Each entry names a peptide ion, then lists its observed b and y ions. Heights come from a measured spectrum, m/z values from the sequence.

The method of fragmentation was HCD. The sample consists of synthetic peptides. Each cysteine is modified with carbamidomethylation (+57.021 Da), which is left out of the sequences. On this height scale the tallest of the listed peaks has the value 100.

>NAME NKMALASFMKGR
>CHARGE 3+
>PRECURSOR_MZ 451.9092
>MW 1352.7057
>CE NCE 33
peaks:
175.119,16.0% "y1"; 180.621,2.5% "y3(2+)"; 232.140,28.5% "y2"; 243.145,15.8% "b2"; 246.142,10.4% "y4(2+)";
319.676,18.6% "y5(2+)"; 360.235,58.6% "y3"; 363.192,27.7% "y6(2+)"; 374.186,11.1% "b3"; 398.710,33.1% "y7(2+)";
445.223,12.4% "b4"; 455.252,30.7% "y8(2+)"; 490.771,43.8% "y9(2+)"; 491.276,100.0% "y4"; 556.291,29.7% "y10(2+)";
558.307,10.3% "b5"; 561.794,1.3% "b10(2+)"; 620.339,8.8% "y11(2+)"; 629.344,6.0% "b6"; 638.344,38.9% "y5";
716.376,3.9% "b7"; 725.376,64.5% "y6"; 796.413,59.5% "y7"; 863.444,0.9% "b8"; 909.497,19.2% "y8";
980.535,15.6% "y9"; 1111.575,1.1% "y10"

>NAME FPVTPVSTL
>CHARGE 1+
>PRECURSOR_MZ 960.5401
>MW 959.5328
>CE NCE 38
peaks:
132.102,6.1% "y1"; 233.150,17.8% "y2"; 245.128,100.0% "b2"; 320.182,13.9% "y3"; 344.197,37.8% "b3";
445.245,63.3% "b4"; 516.303,41.1% "y5"; 542.297,2.1% "b5"; 617.350,9.3% "y6"; 641.366,2.3% "b6";
813.472,2.6% "y8"

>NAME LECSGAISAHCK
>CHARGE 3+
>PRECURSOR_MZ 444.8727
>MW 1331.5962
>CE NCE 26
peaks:
147.113,12.3% "y1"; 222.605,1.2% "y3(2+)"; 243.134,28.8% "b2"; 301.639,10.1% "y5(2+)"; 307.143,9.0% "y2";
358.181,4.4% "y6(2+)"; 393.700,2.0% "y7(2+)"; 403.165,3.1% "b3"; 422.211,10.6% "y8(2+)"; 465.727,18.2% "y9(2+)";
513.737,1.4% "b10(2+)"; 515.240,9.6% "y4"; 545.742,100.0% "y10(2+)"; 547.218,1.9% "b5"; 602.271,45.8% "y5";
610.263,27.1% "y11(2+)"; 618.255,8.8% "b6"; 715.356,13.1% "y6"; 786.393,3.9% "y7"; 843.414,10.9% "y8";
930.446,6.8% "y9"

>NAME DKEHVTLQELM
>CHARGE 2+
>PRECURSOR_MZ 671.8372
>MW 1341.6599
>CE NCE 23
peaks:
150.058,9.4% "y1"; 244.129,1.3% "b2"; 263.142,16.4% "y2"; 373.172,1.2% "b3"; 392.185,5.1% "y3";
412.219,0.2% "b7(2+)"; 476.248,4.3% "b8(2+)"; 510.231,3.7% "b4"; 520.244,5.2% "y4"; 540.770,55.7% "b9(2+)";
550.276,0.2% "y9(2+)"; 597.312,100.0% "b10(2+)"; 609.299,14.9% "b5"; 614.324,1.3% "y10(2+)"; 633.328,2.3% "y5";
710.347,3.9% "b6"; 734.375,4.9% "y6"; 823.431,5.4% "b7"; 833.444,1.2% "y7"; 951.489,6.4% "b8";
970.503,0.8% "y8"; 1080.532,12.6% "b9"; 1099.545,0.8% "y9"; 1193.616,2.9% "b10"

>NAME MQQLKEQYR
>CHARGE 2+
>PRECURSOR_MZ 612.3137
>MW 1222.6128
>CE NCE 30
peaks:
175.119,17.7% "y1"; 260.106,69.0% "b2"; 338.182,9.9% "y2"; 388.165,50.1% "b3"; 466.241,26.0% "y3";
482.764,26.5% "y7(2+)"; 501.249,11.4% "b4"; 546.793,21.5% "y8(2+)"; 595.283,73.2% "y4"; 723.378,75.9% "y5";
758.387,3.8% "b6"; 836.462,73.7% "y6"; 964.521,100.0% "y7"; 1092.580,3.9% "y8"

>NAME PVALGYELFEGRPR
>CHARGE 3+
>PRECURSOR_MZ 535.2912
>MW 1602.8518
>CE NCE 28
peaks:
175.119,1.0% "y1"; 197.128,16.3% "b2"; 243.151,1.2% "y4(2+)"; 268.166,10.8% "b3"; 272.172,1.0% "y2";
381.250,2.2% "b4"; 437.748,2.5% "y7(2+)"; 485.294,1.0% "y4"; 502.270,0.8% "y8(2+)"; 583.801,3.4% "y9(2+)";
612.312,25.8% "y10(2+)"; 614.337,0.5% "y5"; 668.854,19.8% "y11(2+)"; 704.373,100.0% "y12(2+)"; 730.377,0.6% "b7";
753.907,23.4% "y13(2+)"; 761.405,0.5% "y6"; 843.461,0.5% "b8"

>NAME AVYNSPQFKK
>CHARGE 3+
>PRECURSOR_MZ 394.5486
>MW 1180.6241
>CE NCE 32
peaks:
147.113,40.1% "y1"; 171.113,60.5% "b2"; 275.208,20.6% "y2"; 324.197,19.0% "y5(2+)"; 367.713,21.3% "y6(2+)";
422.276,31.3% "y3"; 424.735,27.0% "y7(2+)"; 506.267,56.9% "y8(2+)"; 518.267,2.7% "b9(2+)"; 550.335,9.9% "y4";
555.801,7.8% "y9(2+)"; 647.388,97.2% "y5"; 734.420,100.0% "y6"; 848.462,62.8% "y7"; 1011.526,6.6% "y8"

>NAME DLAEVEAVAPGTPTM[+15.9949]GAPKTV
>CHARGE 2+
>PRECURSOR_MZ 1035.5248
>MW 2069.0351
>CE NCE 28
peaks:
229.118,10.2% "b2"; 300.155,24.1% "b3"; 429.198,34.5% "b4"; 444.282,20.7% "y4"; 528.266,20.3% "b5";
657.309,17.1% "b6"; 728.346,46.5% "b7"; 827.415,23.8% "b8"; 898.452,16.0% "b9"; 917.476,20.2% "y9";
976.985,2.7% "b20(2+)"; 978.011,3.2% "y20(2+)"; 1018.524,4.5% "y10"; 1075.545,5.8% "y11"; 1172.598,100.0% "y12";
1243.635,53.3% "y13"; 1342.703,9.3% "y14"; 1413.741,4.4% "y15"

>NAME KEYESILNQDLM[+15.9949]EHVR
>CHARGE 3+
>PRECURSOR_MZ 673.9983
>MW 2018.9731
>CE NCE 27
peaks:
175.119,45.4% "y1"; 206.127,8.2% "y3(2+)"; 211.108,1.8% "b3(2+)"; 258.145,15.8% "b2"; 270.648,3.9% "y4(2+)";
274.187,28.0% "y2"; 344.166,11.4% "y5(2+)"; 375.687,1.8% "b6(2+)"; 400.708,45.5% "y6(2+)"; 411.246,35.2% "y3";
421.208,11.9% "b3"; 432.229,7.9% "b7(2+)"; 458.221,15.2% "y7(2+)"; 489.251,8.2% "b8(2+)"; 522.251,17.6% "y8(2+)";
540.289,49.0% "y4"; 550.251,17.3% "b4"; 553.280,11.2% "b9(2+)"; 579.272,48.6% "y9(2+)"; 610.793,11.2% "b10(2+)";
635.814,39.2% "y10(2+)"; 637.283,30.6% "b5"; 667.335,2.7% "b11(2+)"; 687.324,62.5% "y5"; 692.356,9.0% "y11(2+)";
735.872,22.6% "y12(2+)"; 750.367,100.0% "b6"; 800.393,61.9% "y13(2+)"; 800.408,61.9% "y6"; 805.374,2.5% "b13(2+)";
863.451,65.8% "b7"; 873.904,16.5% "b14(2+)"; 881.925,41.6% "y14(2+)"; 915.435,65.8% "y7"; 923.438,4.6% "b15(2+)";
946.446,28.9% "y15(2+)"; 977.494,19.3% "b8"; 1043.494,22.2% "y8"; 1105.552,4.2% "b9"; 1157.537,23.4% "y9";
1220.579,16.3% "b10"; 1270.621,7.9% "y10"